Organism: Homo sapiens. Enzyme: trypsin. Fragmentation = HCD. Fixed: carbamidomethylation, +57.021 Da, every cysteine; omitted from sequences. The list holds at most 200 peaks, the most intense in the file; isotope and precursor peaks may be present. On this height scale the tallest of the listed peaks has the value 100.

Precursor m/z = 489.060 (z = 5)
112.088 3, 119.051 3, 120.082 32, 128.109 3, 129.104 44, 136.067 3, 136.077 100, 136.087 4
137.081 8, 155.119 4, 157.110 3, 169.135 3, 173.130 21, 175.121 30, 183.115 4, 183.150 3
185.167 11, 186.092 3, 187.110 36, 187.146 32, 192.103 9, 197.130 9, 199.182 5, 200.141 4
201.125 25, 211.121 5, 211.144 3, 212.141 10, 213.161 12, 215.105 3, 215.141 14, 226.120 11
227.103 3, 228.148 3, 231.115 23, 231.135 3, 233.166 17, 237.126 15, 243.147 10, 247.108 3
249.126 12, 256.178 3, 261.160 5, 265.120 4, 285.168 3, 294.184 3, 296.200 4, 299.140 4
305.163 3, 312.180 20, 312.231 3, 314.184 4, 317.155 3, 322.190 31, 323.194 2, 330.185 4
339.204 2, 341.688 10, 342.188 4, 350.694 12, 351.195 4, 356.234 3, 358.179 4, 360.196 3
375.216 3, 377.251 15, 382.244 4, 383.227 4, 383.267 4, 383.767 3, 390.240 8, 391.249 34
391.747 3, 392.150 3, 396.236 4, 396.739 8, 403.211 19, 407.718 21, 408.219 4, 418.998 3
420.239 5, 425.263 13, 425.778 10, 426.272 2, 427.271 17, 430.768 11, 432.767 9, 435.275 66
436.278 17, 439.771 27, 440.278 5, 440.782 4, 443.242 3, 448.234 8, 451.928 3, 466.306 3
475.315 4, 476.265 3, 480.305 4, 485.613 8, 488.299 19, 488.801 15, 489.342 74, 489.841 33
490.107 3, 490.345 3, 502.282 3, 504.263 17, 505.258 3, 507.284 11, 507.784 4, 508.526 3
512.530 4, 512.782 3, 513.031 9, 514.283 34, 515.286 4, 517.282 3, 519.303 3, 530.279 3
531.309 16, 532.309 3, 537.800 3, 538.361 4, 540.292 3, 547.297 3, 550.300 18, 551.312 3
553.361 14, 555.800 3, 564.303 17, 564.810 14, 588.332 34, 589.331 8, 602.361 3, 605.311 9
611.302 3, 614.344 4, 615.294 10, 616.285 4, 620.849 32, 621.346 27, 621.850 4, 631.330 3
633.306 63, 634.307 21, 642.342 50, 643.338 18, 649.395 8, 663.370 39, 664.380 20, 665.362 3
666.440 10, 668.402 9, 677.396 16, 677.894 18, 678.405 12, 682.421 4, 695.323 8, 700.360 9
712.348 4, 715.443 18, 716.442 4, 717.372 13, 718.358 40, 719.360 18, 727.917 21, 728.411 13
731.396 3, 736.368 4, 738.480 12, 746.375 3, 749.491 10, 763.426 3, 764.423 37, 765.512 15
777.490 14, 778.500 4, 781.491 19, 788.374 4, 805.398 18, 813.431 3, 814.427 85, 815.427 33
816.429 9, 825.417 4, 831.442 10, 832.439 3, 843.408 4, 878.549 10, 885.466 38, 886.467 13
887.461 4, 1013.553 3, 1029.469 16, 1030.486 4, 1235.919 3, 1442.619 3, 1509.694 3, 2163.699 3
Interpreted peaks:
175.121,y(1)+ +R
312.180,y(2)+ +H
425.263,y(3)+ +L
588.332,y(4)+ +Y
717.372,y(5)+ +E
814.427,y(6)+ +P
407.718,y(6)++
885.466,y(7)+ +A
1013.553,y(8)+ +K
507.284,y(8)++
564.303,y(9)++ +N
620.849,y(10)++ +L
677.396,y(11)++ +L
451.928,y(11)+++
727.917,y(12)++ +T
485.613,y(12)+++
157.110,y(1)-H2O+
555.800,y(9)-NH3++
358.179,b(3)-H2O+
514.283,b(4)-H2O+
642.342,b(5)-H2O+
805.398,b(6)-H2O+
403.211,b(6)-H2O++
249.126,a(2)+
314.184,int NKA
356.234,int LNK
427.271,int LNKA
448.234,int RQY
531.309,int FVRQ
611.302,int RQYY
112.088,imm. R-NH3
120.082,imm. F
136.077,imm. Y
137.081,imm. Y isotope
408.219,y(6)++ isotope
507.784,y(8)++ isotope
515.286,b(4)-H2O+ isotope
532.309,int FVRQ isotope
564.810,y(9)++ isotope
589.331,y(4)+ isotope
621.346,y(10)++ isotope
621.850,y(10)++ 2nd isotope
677.894,y(11)++ isotope
815.427,y(6)+ isotope
816.429,y(6)+ 2nd isotope
886.467,y(7)+ isotope
Best hit: EFVRQYYTLLNKAPEYLHR selected as M+1 (55%); else EFVRQ(deam)YYTLLNKAPEYLHR (30%)
The 1 Da shift has two readings: isotope or deamidation.
Protein: Ras GTPase-activating protein-binding protein 2 (G3BP2, Q9UN86); Position in protein: 14-32; Taxon: Homo sapiens